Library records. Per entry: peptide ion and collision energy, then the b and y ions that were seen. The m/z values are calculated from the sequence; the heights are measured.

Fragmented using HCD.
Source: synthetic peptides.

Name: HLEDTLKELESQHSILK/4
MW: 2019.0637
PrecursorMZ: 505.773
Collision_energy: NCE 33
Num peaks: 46
147.113 999 y1
187.144 165 y3^2
251.150 989 b2
260.197 515 y2
299.190 288 y5^2
352.201 21 y9^3
373.281 124 y3
380.193 165 b3
406.735 165 y7^2
419.227 21 b7^2
437.914 124 y11^3
460.313 639 y4
471.256 124 y8^2
475.240 113 b12^3
483.748 412 b8^2
495.220 731 b4
509.291 124 y13^3
520.927 412 b13^3
527.798 196 y9^2
540.290 278 b9^2
547.633 10 y14^3
549.937 793 b14^3
587.632 82 b15^3
590.648 21 y15^3
592.320 237 y10^2
596.267 690 b5
597.372 494 y5
604.812 175 b10^2
625.327 82 b16^3
628.342 82 y16^3
648.328 185 b11^2
656.367 412 y11^2
709.352 639 b6
712.357 237 b12^2
725.430 62 y6
780.886 62 b13^2
812.462 278 y7
820.946 82 y14^2
824.402 113 b14^2
837.446 51 b7
880.944 21 b15^2
885.468 41 y15^2
941.505 155 y8
966.489 51 b8
1054.589 93 y9
1183.632 72 y10

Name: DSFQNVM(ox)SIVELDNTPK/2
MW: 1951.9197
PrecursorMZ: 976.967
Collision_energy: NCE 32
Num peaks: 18
147.113 140 y1
203.066 140 b2
244.166 999 y2
345.213 260 y3
350.135 220 b3
459.256 509 y4
478.193 270 b4
574.283 569 y5
592.236 300 b5
687.367 480 y6
691.305 400 b6
816.410 679 y7
915.478 819 y8
1028.562 240 y9
1115.594 490 y10
1262.630 440 y11
1361.698 50 y12
1475.741 40 y13

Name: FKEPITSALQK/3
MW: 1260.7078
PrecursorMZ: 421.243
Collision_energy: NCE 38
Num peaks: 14
147.113 329 y1
203.110 53 b3^2
230.150 13 y4^2
251.637 131 b4^2
275.171 618 y2
276.171 855 b2
388.255 552 y3
405.213 999 b3
459.293 473 y4
502.266 447 b4
546.325 802 y5
615.350 105 b5
647.372 644 y6
760.456 13 y7

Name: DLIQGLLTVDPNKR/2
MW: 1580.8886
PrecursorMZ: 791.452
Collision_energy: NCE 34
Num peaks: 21
175.119 90 y1
229.118 300 b2
303.214 20 y2
342.202 100 b3
415.230 20 y7^2
471.772 20 y8^2
514.310 999 y4
527.282 90 b5
528.314 10 y9^2
556.825 20 y10^2
620.854 40 y11^2
629.337 90 y5
640.366 40 b6
677.396 20 y12^2
728.405 90 y6
829.453 270 y7
942.537 290 y8
1055.621 80 y9
1112.642 330 y10
1240.701 140 y11
1353.785 20 y12

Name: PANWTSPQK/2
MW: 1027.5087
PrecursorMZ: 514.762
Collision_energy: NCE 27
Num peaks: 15
147.113 140 y1
169.097 509 b2
275.171 30 y2
283.140 360 b3
372.224 370 y3
459.256 240 y4
469.219 90 b4
560.304 380 y5
570.267 50 b5
657.299 90 b6
746.383 370 y6
754.352 30 b7
860.426 999 y7
882.410 60 b8
931.463 609 y8

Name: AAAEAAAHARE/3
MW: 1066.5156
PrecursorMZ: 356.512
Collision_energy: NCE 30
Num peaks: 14
143.081 939 b2
256.632 400 y4^2
292.151 330 y5^2
304.162 90 y2
327.670 320 y6^2
363.188 420 y7^2
375.199 559 y3
427.709 240 y8^2
463.228 300 y9^2
512.258 749 y4
583.295 809 y5
654.332 799 y6
725.369 999 y7
854.411 130 y8

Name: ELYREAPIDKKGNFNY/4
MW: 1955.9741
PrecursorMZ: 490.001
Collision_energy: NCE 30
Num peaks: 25
182.081 646 y1
243.134 37 b2
296.124 61 y2
381.693 37 b6^2
399.208 24 y10^3
430.219 24 b7^2
435.727 37 y7^2
493.241 24 y8^2
517.935 73 y13^3
549.783 61 y9^2
554.626 12 b14^3
572.290 171 y14^3
592.641 49 b15^3
598.309 999 y10^2
609.984 37 y15^3
633.828 37 y11^2
691.341 61 b5
698.349 24 y12^2
742.352 37 y6
757.902 24 b13^2
762.378 134 b6
831.436 24 b14^2
870.447 12 y7
985.474 110 y8
1087.542 24 b9

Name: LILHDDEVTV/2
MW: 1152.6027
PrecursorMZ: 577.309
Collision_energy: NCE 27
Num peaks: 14
110.071 20 imm H
118.086 280 y1
219.134 859 y2
227.175 80 b2
418.711 50 b7^2
468.245 40 b8^2
477.318 70 b4
518.769 190 b9^2
592.345 60 b5
707.372 70 b6
836.415 709 b7
927.442 20 y8
935.483 999 b8
1036.531 170 b9